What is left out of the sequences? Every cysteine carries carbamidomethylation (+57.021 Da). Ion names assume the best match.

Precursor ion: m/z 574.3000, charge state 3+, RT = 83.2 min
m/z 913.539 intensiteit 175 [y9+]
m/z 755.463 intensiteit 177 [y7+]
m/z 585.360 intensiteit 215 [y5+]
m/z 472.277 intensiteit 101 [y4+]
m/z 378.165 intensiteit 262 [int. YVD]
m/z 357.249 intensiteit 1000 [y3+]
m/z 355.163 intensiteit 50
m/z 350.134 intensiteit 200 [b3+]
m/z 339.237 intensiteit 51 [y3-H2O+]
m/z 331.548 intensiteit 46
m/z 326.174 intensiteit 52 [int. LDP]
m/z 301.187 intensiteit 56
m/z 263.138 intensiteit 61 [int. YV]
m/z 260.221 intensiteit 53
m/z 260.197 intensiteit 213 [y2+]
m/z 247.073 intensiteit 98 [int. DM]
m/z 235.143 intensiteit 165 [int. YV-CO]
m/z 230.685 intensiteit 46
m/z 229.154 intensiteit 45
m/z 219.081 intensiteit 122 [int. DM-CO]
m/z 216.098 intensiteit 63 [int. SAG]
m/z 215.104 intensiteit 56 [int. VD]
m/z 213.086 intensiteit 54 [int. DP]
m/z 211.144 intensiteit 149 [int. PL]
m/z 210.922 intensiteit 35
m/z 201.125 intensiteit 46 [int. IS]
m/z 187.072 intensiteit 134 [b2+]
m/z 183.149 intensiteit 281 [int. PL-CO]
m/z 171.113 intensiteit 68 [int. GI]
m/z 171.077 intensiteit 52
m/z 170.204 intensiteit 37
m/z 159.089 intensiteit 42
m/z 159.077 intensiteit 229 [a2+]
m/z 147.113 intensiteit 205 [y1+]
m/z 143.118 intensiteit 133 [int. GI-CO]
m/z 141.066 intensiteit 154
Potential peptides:
1) GEYVDMISAGILDPLK 0.99
PTMs: none; Chemical formula: C77H125N17O25S; Theoretical neutral mass: 1719.8753 Da; Precursor mass error: +1.7 ppm; Cleavages seen: 9 of 15; Source protein: Heat shock protein 60 (MMYC01_201385, A0A175WCI9); Protein's organism: Madurella mycetomatis; Observed mass: 1719.878 Da; Order taken from the database: G1-E2, V4-I7, S8-A9, G10-I11

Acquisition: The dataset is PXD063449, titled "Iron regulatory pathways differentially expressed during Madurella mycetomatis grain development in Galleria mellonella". The specimen is from Madurella mycetomatis. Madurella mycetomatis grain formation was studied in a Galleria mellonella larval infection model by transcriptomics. Proteolysis: trypsin. How were the spectra acquired? On Q Exactive, using HCD.